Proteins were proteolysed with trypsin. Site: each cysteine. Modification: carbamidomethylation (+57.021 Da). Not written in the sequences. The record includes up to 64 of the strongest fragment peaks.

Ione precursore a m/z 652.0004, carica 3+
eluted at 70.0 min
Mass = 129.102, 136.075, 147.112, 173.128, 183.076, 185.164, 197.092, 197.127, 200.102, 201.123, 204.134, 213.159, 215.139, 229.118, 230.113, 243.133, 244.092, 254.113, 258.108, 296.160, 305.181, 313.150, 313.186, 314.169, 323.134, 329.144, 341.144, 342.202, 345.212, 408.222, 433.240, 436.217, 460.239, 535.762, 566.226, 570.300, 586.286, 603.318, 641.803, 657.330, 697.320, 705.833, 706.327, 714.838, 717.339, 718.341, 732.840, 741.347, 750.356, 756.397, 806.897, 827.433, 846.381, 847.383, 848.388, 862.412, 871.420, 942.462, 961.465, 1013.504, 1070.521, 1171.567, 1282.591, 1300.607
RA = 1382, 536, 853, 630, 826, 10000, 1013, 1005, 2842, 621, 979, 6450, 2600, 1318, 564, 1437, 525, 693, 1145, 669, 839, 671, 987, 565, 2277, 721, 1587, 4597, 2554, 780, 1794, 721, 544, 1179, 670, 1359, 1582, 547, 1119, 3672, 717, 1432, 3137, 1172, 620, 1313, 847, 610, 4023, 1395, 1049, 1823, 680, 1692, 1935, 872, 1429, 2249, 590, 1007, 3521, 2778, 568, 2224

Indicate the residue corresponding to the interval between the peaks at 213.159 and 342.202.
A gap of 129.043 fits glutamate (E), residue mass 129.043.

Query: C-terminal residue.
Lysine (K)

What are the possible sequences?
LVEIANETGADAISHGATGK [very high]

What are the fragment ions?
129.102: y1-18, 147.112: y1, 173.128: int. IS-28, 185.164: a2, 201.123: int. IS, 204.134: y2, 213.159: b2, 215.139: int. EI-28, 229.118: int. VE, 230.113: int. TGA, 243.133: int. EI, 244.092: int. NE, 258.108: int. ADA, 296.160: int. EIA-18, 305.181: y3, 314.169: int. EIA, 342.202: b3, 433.240: y5, 570.300: y6, 657.330: y7, 705.833: y15-18^2, 706.327: y15-17^2, 714.838: y15^2, 741.347: y16-18^2, 750.356: y16^2, 806.897: y17^2, 862.412: y18-18^2, 871.420: y18^2

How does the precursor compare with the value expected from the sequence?
The expected m/z is 652.0007, making the error -0.5 ppm.

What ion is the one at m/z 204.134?
Ion y2 is the peak at m/z 204.134: the last 2 residues (GK), charge 1+.

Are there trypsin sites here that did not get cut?
Missed sites: 0.